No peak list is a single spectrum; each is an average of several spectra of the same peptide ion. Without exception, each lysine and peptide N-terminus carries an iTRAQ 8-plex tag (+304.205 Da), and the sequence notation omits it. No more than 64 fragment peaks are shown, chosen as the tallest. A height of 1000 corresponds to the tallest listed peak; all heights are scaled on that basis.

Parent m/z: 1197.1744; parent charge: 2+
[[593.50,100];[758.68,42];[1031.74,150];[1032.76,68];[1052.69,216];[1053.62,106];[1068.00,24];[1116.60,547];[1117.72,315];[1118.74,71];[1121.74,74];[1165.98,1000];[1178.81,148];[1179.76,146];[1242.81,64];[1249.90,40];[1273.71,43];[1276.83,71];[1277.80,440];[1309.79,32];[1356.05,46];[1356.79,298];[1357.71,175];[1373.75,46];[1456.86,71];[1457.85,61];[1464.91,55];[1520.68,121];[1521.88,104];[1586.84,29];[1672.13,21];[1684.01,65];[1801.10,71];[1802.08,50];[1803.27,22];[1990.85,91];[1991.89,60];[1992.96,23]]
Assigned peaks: 593.50: y5; 758.68: b4; 1116.60: y10; 1117.72: y10 isotope; 1121.74: b7; 1178.81: b8; 1249.90: a9; 1277.80: b9; 1356.79: b10-H2O or y13-NH3; 1373.75: y13; 1456.86: b11-NH3; 1457.85: b11-NH3 isotope; 1520.68: y14; 1586.84: b12; 1801.10: b14; 1802.08: b14 isotope
First choice: VILQDFTGVPVLVDLASM[Oxidation]R (fairly high)
Chemical formula: C101[13C]7H181N26[15N]O31S; Matched intensity: 48%; Cleavages seen: 8 of 18; Organism: Arabidopsis thaliana

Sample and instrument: The sample derives from Arabidopsis thaliana. Fragmentation was carried out by CID. Fragment tolerance: 0.5 m/z.